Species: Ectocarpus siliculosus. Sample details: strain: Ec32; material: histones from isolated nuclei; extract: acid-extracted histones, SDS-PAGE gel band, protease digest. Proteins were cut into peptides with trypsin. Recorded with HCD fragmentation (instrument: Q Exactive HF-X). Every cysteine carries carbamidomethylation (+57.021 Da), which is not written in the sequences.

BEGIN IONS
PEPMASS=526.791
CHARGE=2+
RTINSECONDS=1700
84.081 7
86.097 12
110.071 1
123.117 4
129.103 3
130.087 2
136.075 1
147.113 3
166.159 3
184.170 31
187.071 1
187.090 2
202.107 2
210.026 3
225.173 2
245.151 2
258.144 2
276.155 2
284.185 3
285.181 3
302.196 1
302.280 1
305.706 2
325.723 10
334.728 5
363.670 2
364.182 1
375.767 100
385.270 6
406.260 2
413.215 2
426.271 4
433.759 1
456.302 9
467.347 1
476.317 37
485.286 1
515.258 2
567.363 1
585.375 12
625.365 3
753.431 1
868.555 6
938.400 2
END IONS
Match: ADLQEHVIK
Certainty: 90%
Chemical formula: C46H77N13O15; Calculated monoisotopic mass: 1051.5662 Da; Bonds covered: 4 of 8; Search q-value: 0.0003; Source protein: S-adenosylmethionine synthase (SAMS1, D7FN56); Species: Ectocarpus siliculosus; Precursor neutral mass: 1051.567 Da; Order taken from the database: A1-D2, E5-I8
Peak assignments: y1 at 147.113; y5 at 625.365; y6 at 753.431; y7 2+ at 433.759; b2 at 187.071; y1-H2O at 129.103; y1-NH3 at 130.087; imm K-NH3 at 84.081; imm L/I at 86.097; imm H at 110.071